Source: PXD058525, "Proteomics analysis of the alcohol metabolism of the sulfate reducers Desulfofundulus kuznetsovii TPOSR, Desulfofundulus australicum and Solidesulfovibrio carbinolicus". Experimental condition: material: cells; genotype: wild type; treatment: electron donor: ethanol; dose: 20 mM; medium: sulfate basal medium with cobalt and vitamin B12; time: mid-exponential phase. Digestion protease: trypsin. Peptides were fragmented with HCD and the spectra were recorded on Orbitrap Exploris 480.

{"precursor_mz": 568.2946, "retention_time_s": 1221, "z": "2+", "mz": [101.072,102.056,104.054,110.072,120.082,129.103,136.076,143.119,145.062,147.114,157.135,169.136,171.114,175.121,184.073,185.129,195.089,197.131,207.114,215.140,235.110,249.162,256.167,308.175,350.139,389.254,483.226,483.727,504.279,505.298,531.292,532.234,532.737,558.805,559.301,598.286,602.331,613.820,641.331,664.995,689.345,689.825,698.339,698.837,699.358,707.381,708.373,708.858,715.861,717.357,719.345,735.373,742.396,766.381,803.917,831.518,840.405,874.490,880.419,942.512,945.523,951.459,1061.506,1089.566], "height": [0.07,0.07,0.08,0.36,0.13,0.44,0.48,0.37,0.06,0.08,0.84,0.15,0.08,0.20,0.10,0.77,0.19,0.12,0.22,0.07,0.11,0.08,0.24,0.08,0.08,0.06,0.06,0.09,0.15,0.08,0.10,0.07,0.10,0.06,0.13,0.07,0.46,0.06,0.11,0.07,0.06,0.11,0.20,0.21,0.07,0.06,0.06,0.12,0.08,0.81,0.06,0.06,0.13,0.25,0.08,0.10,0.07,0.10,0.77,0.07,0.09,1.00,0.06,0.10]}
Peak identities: 175.12 [y1 +R], 531.29 [y4 +ENL], 602.33 [y5 +A], 717.36 [y6 +D], 880.42 [y7 +Y], 951.46 [y8 +A], 185.13 [b2 +AL], 256.17 [b3 +A], 157.14 [a2], 207.11 [internal AY-CO], 235.11 [internal AY], 350.14 [internal AYD], 102.06 [imm(E)], 136.08 [imm(Y)]
Peptide: ALAYDAENLR - 0.99
Modified residues: none; Precursor mass error: +6.8 ppm; Intensity explained: 52%; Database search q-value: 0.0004; Neutral mass: 1134.575 Da